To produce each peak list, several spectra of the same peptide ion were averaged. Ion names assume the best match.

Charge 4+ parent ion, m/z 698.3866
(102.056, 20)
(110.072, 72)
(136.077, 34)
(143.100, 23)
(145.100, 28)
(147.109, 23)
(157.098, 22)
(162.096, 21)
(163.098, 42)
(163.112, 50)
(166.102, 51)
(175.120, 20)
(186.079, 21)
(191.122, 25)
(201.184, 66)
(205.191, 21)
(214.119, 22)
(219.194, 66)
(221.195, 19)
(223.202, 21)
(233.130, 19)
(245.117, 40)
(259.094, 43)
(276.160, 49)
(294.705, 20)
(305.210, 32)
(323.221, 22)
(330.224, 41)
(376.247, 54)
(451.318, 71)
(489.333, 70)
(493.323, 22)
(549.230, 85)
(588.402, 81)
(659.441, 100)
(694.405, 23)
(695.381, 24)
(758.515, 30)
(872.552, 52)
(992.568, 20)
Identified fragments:
451.318  y1+
694.405  y3+
992.568  y6+
695.381  y9++
376.247  b1+
489.333  b2+
588.402  b3+
659.441  b4+
758.515  b5+
872.552  b6+
214.119  VN internal
259.094  EE internal
102.056  imm E
110.072  imm H
136.077  imm Y
305.210  tag ion
Likeliest peptide: (itraq8)-ALVAVNLASEEPYHNALNEK(itraq8)
Assignment confidence: firm
Runners-up: none
Chemical formula: C110[13C]14H200N32[15N]2O38 | Explained intensity: 48% | Backbone bonds with an ion: 10 of 19 | Organism: Escherichia coli

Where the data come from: The sample was obtained from Escherichia coli. Which fragmentation method? HCD.